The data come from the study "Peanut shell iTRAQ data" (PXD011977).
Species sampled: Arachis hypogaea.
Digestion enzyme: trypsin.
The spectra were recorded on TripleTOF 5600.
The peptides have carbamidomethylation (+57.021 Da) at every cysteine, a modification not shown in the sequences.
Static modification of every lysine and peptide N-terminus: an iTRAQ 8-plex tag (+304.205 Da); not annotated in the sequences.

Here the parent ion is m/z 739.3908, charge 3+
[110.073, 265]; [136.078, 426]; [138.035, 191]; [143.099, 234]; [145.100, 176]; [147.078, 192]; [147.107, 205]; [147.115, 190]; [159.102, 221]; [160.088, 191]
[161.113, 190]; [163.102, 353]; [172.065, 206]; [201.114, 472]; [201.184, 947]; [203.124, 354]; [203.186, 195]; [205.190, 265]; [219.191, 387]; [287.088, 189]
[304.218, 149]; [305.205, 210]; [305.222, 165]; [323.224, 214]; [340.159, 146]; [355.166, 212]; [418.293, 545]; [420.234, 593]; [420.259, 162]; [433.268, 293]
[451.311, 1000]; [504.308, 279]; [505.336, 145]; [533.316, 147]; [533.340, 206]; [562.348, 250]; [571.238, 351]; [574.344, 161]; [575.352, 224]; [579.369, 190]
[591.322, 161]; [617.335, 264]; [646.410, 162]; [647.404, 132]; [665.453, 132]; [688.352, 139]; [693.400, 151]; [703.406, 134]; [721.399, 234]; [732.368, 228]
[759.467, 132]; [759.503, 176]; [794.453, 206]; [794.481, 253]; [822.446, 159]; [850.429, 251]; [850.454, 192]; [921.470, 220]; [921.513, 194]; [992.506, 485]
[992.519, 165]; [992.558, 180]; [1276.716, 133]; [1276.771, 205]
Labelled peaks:
* 451.311 = y1
* 418.293 = b1
* 794.481 = y4
* 562.348 = y2-NH3
* 721.399 = b4
* 921.470 = b6
* 850.454 = b5
* 579.369 = y2
* 992.519 = b7
* 574.344 = b3-H2O
* 822.446 = a5
* 693.400 = a4
* 505.336 = b2
* 703.406 = b4-H2O
What it could be:
* ISSEEAAMEGISQQK, probability 99%
Modifications: only the fixed ones
Monoisotopic mass: 2215.1616 Da
Mass error: -5.0 ppm
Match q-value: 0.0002
Taxon: Arachis hypogaea
Neutral mass: 2215.151 Da